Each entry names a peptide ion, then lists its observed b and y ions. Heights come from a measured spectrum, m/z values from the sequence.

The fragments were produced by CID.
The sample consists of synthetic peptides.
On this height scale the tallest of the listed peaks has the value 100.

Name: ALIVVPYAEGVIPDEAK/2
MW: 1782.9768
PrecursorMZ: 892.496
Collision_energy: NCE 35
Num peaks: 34
298.213 4 b3
347.193 1 y3
397.281 11 b4
462.219 1 y4
479.248 1 y9^2
496.349 21 b5
559.272 31 y5
593.402 1 b6
596.298 1 y11^2
644.825 6 y12^2
672.356 13 y6
694.359 5 y13^2
743.893 1 y14^2
756.465 2 b7
771.425 1 y7
800.435 2 y15^2
827.503 3 b8
828.446 8 y8
856.977 2 y16^2
956.545 4 b9
957.489 6 y9
1013.567 2 b10
1028.526 3 y10
1112.635 13 b11
1191.589 6 y11
1225.719 27 b12
1288.642 100 y12
1322.772 1 b13
1387.710 9 y13
1437.799 1 b14
1486.779 4 y14
1566.841 1 b15
1599.863 1 y15
1637.879 1 b16

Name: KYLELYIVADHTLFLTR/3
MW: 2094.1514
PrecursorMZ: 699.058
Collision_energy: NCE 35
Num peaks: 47
195.129 1 y3^2
203.128 1 b3^2
267.650 1 b4^2
276.167 2 y2
292.166 2 b2
324.192 1 b5^2
325.205 1 y5^2
389.251 3 y3
405.250 2 b3
444.259 6 y7^2
462.265 2 b7^2
534.292 4 b4
536.319 10 y4
537.291 6 y9^2
547.318 2 b9^2
586.825 10 y10^2
643.367 8 y11^2
647.376 7 b5
649.403 23 y5
673.361 12 b11^2
723.885 6 b12^2
724.898 11 y12^2
750.451 19 y6
780.427 5 b13^2
781.440 9 y13^2
810.440 6 b6
845.962 18 y14^2
853.961 3 b14^2
887.510 25 y7
902.504 47 y15^2
910.503 9 b15^2
923.524 8 b7
961.027 4 b16^2
984.035 100 y16^2
1002.537 9 y8
1022.592 5 b8
1073.574 10 y9
1093.629 3 b9
1172.642 6 y10
1208.656 6 b10
1285.726 4 y11
1345.715 1 b11
1446.763 1 b12
1448.790 1 y12
1559.847 1 b13
1561.874 1 y13
1690.916 1 y14

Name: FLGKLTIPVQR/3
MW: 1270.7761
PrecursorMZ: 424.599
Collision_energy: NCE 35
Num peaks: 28
175.119 1 y1
201.627 1 y3^2
223.642 1 b4^2
250.153 100 y4^2
261.160 9 b2
303.178 8 y2
306.695 3 y5^2
318.181 1 b3
330.708 1 b6^2
357.219 1 y6^2
387.250 33 b7^2
402.246 8 y3
413.761 1 y7^2
435.776 1 b8^2
446.276 1 b4
477.808 1 y8^2
485.310 2 b9^2
499.299 56 y4
506.319 47 y9^2
549.340 1 b10^2
559.360 1 b5
562.861 4 y10^2
612.383 1 y5
660.408 9 b6
713.430 1 y6
773.492 34 b7
826.515 1 y7
969.613 1 b9

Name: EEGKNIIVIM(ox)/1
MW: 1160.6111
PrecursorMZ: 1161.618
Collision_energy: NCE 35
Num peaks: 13
378.206 1 y3
444.209 1 b4
491.290 2 y4
558.252 2 b5
604.374 1 y5
671.336 17 b6
718.417 3 y6
784.420 34 b7
846.512 2 y7
883.488 56 b8
903.533 12 y8
996.572 100 b9
1032.576 4 y9

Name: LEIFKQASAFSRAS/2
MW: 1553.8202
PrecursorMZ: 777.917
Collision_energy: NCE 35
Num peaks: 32
243.134 13 b2
333.188 3 y3
356.218 15 b3
363.182 1 y7^2
420.220 11 y4
459.258 1 b8^2
462.730 2 y9^2
503.286 10 b4
526.778 11 y10^2
567.289 20 y5
568.311 8 b10^2
600.312 27 y11^2
611.827 1 b11^2
631.381 8 b5
638.326 19 y6
656.854 32 y12^2
689.878 29 b12^2
721.375 13 y13^2
725.358 91 y7
725.396 91 b13^2
759.440 26 b6
796.395 57 y8
830.477 13 b7
917.509 7 b8
924.453 100 y9
988.546 8 b9
1052.548 33 y10
1135.615 6 b10
1199.617 17 y11
1222.647 2 b11
1312.701 4 y12
1378.748 1 b12